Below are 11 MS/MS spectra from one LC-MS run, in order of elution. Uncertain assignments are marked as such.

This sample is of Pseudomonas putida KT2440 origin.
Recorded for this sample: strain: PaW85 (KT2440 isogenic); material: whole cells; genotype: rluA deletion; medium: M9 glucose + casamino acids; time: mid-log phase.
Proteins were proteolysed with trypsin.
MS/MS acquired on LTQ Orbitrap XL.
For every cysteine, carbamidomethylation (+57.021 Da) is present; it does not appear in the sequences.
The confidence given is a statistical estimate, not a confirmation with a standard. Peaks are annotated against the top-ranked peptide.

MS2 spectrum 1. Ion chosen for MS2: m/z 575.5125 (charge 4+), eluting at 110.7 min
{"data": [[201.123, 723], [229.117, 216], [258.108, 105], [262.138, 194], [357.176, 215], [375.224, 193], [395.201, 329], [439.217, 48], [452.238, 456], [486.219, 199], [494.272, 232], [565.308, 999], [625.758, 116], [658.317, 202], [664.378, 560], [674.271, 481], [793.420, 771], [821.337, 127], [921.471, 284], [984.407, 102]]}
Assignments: y2 = 262.138, y3 = 375.224, y11²⁺ = 658.317, y11³⁺ = 439.217, b6 = 674.271, b7 = 821.337, b8 = 984.407, b10²⁺ = 625.758
Candidates, best first:
1) TREGN(deam)DFYHEMKDSNVLDK, 85%
Error: -0.6 ppm | Explained intensity: 22% | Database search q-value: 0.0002 | Residues the ladder does not order: T1-D6, H9-E10, M11-V16, D18-K19

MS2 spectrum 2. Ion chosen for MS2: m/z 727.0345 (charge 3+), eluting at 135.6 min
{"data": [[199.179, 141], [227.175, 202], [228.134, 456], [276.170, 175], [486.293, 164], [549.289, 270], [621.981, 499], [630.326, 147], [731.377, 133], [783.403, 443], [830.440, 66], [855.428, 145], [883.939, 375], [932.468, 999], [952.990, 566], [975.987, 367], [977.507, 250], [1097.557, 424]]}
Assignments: y13²⁺ = 783.403, y15²⁺ = 855.428, y16²⁺ = 883.939, y17²⁺ = 932.468, y17³⁺ = 621.981, y18²⁺ = 975.987, b2 = 228.134
Candidates, best first:
1) INSPGGSPVQAGYVYDEIRR isolated at M+1, 90%
Explained intensity: 56% | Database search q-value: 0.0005 | Residues the ladder does not order: I1-N2, G6-S7, P8-R20

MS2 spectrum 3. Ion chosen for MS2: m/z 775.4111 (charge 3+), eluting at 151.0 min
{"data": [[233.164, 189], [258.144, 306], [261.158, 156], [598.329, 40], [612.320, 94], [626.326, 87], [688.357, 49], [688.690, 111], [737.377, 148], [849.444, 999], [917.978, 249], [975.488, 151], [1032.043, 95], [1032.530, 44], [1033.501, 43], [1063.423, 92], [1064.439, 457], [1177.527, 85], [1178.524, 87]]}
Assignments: y15²⁺ = 849.444, y16²⁺ = 917.978, y17²⁺ = 975.488, y18²⁺ = 1032.043, y18³⁺ = 688.357, y19³⁺ = 737.377, b2 = 261.158, b5 = 626.326, a2 = 233.164, a5 = 598.329, y18³⁺ iso1 = 688.690
Candidates, best first:
1) LFLDHPQQILDRDTIGNATR isolated at M+1, 60%

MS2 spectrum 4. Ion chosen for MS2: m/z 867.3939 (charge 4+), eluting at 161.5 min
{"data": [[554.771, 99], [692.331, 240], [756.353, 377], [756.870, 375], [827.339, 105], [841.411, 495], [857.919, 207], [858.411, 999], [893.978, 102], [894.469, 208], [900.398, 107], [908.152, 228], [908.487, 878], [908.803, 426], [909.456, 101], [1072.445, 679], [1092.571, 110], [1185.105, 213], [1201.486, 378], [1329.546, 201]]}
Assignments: y6 = 900.398, y8 = 1072.445, y9 = 1201.486, y10 = 1329.546, b10²⁺ = 554.771, b12²⁺ = 692.331, b16²⁺ = 841.411
Candidates, best first:
1) VLDTHERDAAFQAGLGYYQQEGDYDFHYR isolated at M+2, 90%
Explained intensity: 34% | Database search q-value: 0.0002 | Residues the ladder does not order: V1-A10, F11-Q12, A13-G16, Y17-Q19, G22-D23, Y24-R29

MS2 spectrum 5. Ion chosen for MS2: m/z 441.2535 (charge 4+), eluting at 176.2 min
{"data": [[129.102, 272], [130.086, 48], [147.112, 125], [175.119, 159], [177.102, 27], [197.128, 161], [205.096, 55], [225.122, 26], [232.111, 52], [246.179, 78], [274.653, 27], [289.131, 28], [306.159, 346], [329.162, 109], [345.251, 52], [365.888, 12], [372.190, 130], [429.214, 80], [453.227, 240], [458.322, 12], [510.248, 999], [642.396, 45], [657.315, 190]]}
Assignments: y1 = 147.112, y2 = 246.179, y3 = 345.251, y1-H2O = 129.102, y1-NH3 = 130.086
Candidates, best first:
1) KNWFNGLKMPSIVVK isolated at M+1, 50%
2) KNWFNGLKM(ox)PAIVVK isolated at M+1, 10%
More than one sequence is compatible with the scan.

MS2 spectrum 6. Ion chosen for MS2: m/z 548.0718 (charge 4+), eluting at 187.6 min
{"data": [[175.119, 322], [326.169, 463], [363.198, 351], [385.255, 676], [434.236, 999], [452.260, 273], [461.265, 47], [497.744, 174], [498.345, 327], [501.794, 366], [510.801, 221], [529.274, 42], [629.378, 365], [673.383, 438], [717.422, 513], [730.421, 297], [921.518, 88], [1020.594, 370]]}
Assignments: y1 = 175.119, y3 = 385.255, y4 = 498.345, y5 = 629.378, y6 = 730.421, b9 = 921.518, b9²⁺ = 461.265, b10 = 1020.594, b10²⁺ = 510.801, b13²⁺ = 673.383, b9-H2O²⁺ = 452.260, b10-H2O²⁺ = 501.794, PLD internal = 326.169
Candidates, best first:
1) RLLVGGHTSVPLDLTMIPLR isolated at M+1, 90%
Explained intensity: 67% | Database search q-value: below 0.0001 | Residues the ladder does not order: R1-S9, P11-D13, P18-L19

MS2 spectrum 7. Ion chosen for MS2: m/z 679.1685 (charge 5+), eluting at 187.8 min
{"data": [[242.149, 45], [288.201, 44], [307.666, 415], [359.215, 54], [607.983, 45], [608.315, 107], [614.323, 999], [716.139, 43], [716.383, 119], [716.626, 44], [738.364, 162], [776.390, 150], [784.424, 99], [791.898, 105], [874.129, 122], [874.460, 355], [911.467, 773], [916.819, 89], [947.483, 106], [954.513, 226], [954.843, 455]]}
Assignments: y2 = 288.201, y6²⁺ = 359.215, y14²⁺ = 791.898, y17²⁺ = 911.467, y17³⁺ = 607.983, y24³⁺ = 874.129, y25³⁺ = 916.819, y26³⁺ = 954.513, y17³⁺ iso1 = 608.315, y24³⁺ iso1 = 874.460, y26³⁺ iso1 = 954.843
Candidates, best first:
1) TLNTVLQLESEVKIPAAPHLSCVGDTKAELR isolated at M+2, 55%

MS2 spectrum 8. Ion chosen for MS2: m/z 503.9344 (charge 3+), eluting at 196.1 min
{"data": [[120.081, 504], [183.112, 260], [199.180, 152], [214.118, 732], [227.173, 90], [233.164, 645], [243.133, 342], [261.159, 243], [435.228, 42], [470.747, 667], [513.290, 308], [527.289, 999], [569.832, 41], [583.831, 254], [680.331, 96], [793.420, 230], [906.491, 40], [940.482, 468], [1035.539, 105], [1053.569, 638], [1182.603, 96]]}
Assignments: y7 = 940.482, y7²⁺ = 470.747, y8 = 1053.569, y8²⁺ = 527.289, b2 = 214.118, LL-CO internal = 199.180, LL internal = 227.173
Candidates, best first:
1) NVDKLLAHCQRR, 35%

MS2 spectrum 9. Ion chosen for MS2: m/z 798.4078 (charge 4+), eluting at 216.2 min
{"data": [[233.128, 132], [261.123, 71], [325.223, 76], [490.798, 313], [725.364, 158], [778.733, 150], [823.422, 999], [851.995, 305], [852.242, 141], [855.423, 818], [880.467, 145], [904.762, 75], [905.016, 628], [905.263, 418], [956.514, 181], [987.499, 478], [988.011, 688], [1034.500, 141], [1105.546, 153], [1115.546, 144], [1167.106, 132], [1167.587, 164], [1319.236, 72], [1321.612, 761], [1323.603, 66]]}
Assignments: y10 = 1321.612, y11²⁺ = 725.364, y13²⁺ = 823.422, y16²⁺ = 987.499, y19²⁺ = 1167.106, b8 = 855.423, b10 = 1115.546, PY-CO internal = 233.128, PY internal = 261.123, PVK internal = 325.223
Candidates, best first:
1) LPLEMDGVPYVSQLPVKPGEYFDYKFR isolated at M+3, 50%
2) LPLEMDGVPYVSQ(deam)LPVKPGEYFDYKFR isolated at M+2, 10%
The extra dalton could be deamidation or an isotope peak.

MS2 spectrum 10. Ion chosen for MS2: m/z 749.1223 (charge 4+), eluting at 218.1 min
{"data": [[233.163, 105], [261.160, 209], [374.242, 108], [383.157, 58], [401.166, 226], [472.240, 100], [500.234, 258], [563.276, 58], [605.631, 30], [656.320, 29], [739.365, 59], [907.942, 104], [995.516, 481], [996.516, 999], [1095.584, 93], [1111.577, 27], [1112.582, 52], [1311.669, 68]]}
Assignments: y5 = 656.320, y15²⁺ = 907.942, y15³⁺ = 605.631, b2 = 261.160, b3 = 374.242, a2 = 233.163
Candidates, best first:
1) LFLIPEEYATPQELLATDQYTHENR isolated at M+2, 60%

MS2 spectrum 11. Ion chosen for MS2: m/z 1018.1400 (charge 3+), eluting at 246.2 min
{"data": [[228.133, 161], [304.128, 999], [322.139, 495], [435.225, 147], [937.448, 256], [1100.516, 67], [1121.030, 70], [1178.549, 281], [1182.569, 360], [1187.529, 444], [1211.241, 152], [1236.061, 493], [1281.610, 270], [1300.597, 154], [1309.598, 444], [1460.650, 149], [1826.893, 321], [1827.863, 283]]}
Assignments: y8 = 937.448, y9 = 1100.516, y10 = 1187.529, y12 = 1460.650, y16 = 1826.893, y21²⁺ = 1178.549, y22²⁺ = 1236.061, y23²⁺ = 1309.598, b3 = 322.139, b4 = 435.225, y23-H2O²⁺ = 1300.597, b3-H2O = 304.128
Candidates, best first:
1) GTYLFDNGDDKPGVICLSYSWMSDALK, 40%
2) GTYLFDN(deam)GNDKPGVICLSYSWMSDALK, 30%
3) GTYLFDNGDDKPGVICLSYAWM(ox)SDALK, 20%
More than one sequence is compatible with the scan.